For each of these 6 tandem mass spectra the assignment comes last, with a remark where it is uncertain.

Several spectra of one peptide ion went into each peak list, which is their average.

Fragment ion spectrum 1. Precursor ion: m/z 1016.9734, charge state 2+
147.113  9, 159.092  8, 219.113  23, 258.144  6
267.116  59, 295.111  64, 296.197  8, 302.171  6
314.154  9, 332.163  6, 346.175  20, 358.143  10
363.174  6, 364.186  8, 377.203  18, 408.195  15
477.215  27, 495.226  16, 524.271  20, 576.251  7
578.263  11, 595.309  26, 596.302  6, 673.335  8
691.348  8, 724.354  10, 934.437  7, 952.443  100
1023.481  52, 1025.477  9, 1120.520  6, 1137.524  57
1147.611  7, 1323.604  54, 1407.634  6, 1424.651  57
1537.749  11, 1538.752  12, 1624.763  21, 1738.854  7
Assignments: y1 +K = 147.113 | y3 +TE = 377.203 | y4 +F = 524.271 | y5 +A = 595.309 | y6 +E = 724.354 | y8 +PM = 952.443 | y9 +A = 1023.481 | b2 +YM = 295.111 | b3 +L = 408.195 | b4 +S = 495.226 | y2-H2O = 258.144 | y8-H2O = 934.437 | y12-H2O = 1407.634 | b4-H2O = 477.215 | b6-H2O = 691.348 | a2 = 267.116 | int AF = 219.113 | int SLT = 302.171 | int MLS-H2O = 314.154 | int MLS = 332.163 | int PME = 358.143 | int PMEAF = 576.251 | immonium W = 159.092
Peptide call: YMLSLTWN[Deamidated]APMEAFTEK (99%)

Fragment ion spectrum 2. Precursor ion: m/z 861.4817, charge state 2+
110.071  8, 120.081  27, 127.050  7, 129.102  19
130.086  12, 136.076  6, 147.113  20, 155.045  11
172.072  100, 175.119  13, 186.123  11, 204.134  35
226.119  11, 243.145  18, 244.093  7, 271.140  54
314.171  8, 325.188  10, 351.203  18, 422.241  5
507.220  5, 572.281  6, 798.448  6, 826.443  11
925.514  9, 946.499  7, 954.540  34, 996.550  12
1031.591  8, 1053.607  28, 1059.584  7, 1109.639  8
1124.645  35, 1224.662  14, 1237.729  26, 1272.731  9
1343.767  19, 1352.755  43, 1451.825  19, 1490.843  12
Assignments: y2 +GK-[Cation:Na] = 226.119 | y6 = 572.281 | y8 +II = 798.448 | y10 +GV = 954.540 | y11 +V = 1053.607 | y12 +A = 1124.645 | y13 +L = 1237.729 | y14 +D = 1352.755 | y15 +V = 1451.825 | b2 +GN = 172.072 | b3 +V = 271.140 | b2-NH3 = 155.045 | a3 = 243.145 | int VVD = 314.171 | immonium F = 120.081
Peptide call: GNVVDLAVGVIIGAAFGK + a sodium ion in place of a proton (+21.982 Da) (site open) (99%)

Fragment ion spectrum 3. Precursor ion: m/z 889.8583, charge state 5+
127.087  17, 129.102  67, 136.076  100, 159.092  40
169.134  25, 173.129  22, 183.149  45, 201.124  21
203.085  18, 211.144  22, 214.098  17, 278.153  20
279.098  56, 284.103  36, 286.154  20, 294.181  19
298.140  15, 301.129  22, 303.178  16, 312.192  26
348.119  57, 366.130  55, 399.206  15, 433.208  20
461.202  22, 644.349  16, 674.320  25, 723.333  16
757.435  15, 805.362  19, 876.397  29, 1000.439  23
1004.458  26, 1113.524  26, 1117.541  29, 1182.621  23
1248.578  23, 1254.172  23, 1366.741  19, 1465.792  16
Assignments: y2 +MK = 278.153 | y6 = 723.333 | y8 +NY = 1000.439 | y9 +L = 1113.524 | b2 +YD = 279.098 | b3 +S = 366.130 | y1-H2O = 129.102 | b3-H2O = 348.119 | b4-H2O = 461.202 | int PVP = 294.181 | int PIT = 312.192 | immonium Y = 136.076 | immonium W = 159.092
Peptide call: YDSIVWN[Deamidated]PITYYPVPKPSTQVGQ[Deamidated]KVLDKILNYTNTEMK (25%) / YDSIVWN[Deamidated]PITYYPVPKPSTQ[Deamidated]VGQKVLDKILNYTNTEMK (25%) / YDSIVWNPITYYPVPKPSTQ[Deamidated]VGQ[Deamidated]KVLDKILNYTNTEMK (5%)

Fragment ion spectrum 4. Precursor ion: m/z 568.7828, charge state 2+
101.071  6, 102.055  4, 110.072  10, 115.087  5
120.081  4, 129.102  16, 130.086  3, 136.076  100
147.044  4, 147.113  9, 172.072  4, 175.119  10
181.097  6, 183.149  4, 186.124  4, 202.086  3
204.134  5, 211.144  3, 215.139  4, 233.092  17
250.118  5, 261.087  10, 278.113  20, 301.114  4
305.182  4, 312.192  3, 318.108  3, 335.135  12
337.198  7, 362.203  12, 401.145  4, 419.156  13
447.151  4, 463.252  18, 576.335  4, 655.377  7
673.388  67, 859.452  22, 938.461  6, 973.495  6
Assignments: y1 +K = 147.113 | y2 +G = 204.134 | y3 +T = 305.182 | y4 +G = 362.203 | y5 +T = 463.252 | y6 +L = 576.335 | y7 +P = 673.388 | y7++ = 337.198 | y9 +GE = 859.452 | y10 +N = 973.495 | b2 +YN = 278.113 | b3 +G = 335.135 | y1-H2O = 129.102 | y1-NH3 = 130.086 | y2-H2O = 186.124 | y7-H2O = 655.377 | b2-NH3 = 261.087 | b3-NH3 = 318.108 | b4-NH3 = 447.151 | a2 = 250.118 | int NG = 172.072 | int PL-CO = 183.149 | int PL = 211.144 | int LT = 215.139 | int NGE = 301.114 | int PLT = 312.192 | immonium E = 102.055 | immonium Y = 136.076
Peptide call: YNGEPLTGTGK (99%)

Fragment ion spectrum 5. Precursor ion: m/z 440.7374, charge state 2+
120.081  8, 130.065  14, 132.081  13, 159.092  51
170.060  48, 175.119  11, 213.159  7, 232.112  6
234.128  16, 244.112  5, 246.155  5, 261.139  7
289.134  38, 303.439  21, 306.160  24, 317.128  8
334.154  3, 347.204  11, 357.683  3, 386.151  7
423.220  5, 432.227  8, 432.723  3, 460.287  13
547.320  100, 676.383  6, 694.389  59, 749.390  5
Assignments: y1 +R = 175.119 | y2 +A = 246.155 | y3 +T = 347.204 | y4 +L = 460.287 | y5 +S = 547.320 | y6 +F = 694.389 | b2 +WF = 334.154 | y6-H2O = 676.383 | a2 = 306.160 | precursor-NH3++ = 432.227 | immonium F = 120.081 | immonium W = 159.092 | precursor-NH3++ isotope = 432.723
Peptide call: WFSLTAR (99%)

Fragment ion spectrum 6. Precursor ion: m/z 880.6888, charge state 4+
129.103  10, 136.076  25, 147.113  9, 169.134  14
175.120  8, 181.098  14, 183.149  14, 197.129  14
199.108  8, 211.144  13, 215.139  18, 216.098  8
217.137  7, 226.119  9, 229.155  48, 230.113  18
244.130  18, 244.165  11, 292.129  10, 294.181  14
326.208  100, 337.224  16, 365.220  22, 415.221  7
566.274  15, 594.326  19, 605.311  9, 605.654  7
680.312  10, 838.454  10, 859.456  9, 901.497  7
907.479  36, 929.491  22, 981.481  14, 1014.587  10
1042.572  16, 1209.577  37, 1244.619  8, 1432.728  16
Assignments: y1 +K = 147.113 | y6+++ = 244.130 | y11 = 1244.619 | y16++ = 907.479 | y16+++ = 605.311 | b2 +YQ = 292.129 | y1-H2O = 129.103 | y4-H2O++ = 230.113 | int PPV = 294.181 | immonium Y = 136.076 | y16+++ isotope = 605.654
Peptide call: YQFWHDFLGNSPTIPPVLYGLNETRPSQDK (60%)

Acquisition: The sample derives from Escherichia coli. Precursor fragmentation: HCD.